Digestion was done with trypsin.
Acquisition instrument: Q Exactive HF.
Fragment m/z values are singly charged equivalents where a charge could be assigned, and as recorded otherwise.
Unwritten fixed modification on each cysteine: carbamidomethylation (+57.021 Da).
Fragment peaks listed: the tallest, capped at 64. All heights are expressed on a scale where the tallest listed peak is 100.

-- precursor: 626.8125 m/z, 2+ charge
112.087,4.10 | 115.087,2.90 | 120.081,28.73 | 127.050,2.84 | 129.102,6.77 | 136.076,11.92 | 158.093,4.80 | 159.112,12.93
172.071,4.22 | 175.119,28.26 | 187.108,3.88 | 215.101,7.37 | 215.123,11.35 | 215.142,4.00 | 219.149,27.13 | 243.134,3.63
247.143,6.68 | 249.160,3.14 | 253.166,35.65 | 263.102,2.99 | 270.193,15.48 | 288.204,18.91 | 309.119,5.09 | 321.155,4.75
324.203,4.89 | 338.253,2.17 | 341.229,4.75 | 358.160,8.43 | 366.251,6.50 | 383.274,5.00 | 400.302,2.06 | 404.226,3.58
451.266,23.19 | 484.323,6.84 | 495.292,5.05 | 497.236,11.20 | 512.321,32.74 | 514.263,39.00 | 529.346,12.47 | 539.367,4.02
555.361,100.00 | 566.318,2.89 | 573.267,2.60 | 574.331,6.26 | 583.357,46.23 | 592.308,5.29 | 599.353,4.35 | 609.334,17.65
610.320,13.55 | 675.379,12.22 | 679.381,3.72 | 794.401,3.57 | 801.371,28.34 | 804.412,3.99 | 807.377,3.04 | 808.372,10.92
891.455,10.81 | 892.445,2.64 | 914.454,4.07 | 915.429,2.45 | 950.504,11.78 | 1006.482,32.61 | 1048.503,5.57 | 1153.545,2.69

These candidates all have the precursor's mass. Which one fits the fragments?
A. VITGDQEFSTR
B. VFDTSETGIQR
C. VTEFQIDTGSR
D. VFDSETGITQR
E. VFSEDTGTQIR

(D)
The b and y ion matches total 2 for A, 6 for B, 2 for C, 9 for D and 7 for E.

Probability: 0.99
Ions assigned: 112.087: immonium R-NH3, 120.081: immonium F, 158.093: y1-NH3, 175.119: y1, 219.149: a2, 247.143: b2, 404.226: y3, 574.331: y5, 675.379: y6, 804.412: y7, 891.455: y8, 1006.482: y9, 1153.545: y10